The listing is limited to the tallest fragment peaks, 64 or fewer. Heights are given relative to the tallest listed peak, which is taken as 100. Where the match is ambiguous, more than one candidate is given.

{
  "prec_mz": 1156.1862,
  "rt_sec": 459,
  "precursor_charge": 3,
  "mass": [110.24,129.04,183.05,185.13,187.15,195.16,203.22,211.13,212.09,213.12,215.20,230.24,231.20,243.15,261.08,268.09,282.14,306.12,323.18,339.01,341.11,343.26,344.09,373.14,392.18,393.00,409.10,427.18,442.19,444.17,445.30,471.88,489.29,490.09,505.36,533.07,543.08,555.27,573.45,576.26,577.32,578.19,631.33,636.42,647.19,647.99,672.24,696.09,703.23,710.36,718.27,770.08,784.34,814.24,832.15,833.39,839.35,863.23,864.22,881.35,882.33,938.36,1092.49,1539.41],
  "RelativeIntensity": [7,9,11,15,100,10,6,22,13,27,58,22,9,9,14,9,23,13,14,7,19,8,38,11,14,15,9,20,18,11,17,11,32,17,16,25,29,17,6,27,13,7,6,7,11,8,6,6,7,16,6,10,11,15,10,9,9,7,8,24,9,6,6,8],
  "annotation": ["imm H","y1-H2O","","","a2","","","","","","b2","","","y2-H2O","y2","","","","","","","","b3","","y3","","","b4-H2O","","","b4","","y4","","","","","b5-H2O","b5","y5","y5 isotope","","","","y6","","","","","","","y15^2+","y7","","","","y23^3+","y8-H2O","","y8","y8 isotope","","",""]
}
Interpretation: TLETQPLAPDC(cam)C(cam)PSDQDPAPAHPSPHASPMNK
Confidence: high
Formula: C145H224N42O51S3 | Precursor error: -0.6 ppm | Intensity explained: 47% | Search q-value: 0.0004 | Precursor neutral mass: 3465.537 Da | Residues whose order the peaks leave open: T1-L2, P6-P9, D10-D17, P18-S24, N31-K32

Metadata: The enzyme used for digestion was trypsin. Analysis was carried out on Orbitrap Fusion Lumos. Expect fragment mass errors of up to 0.5 m/z.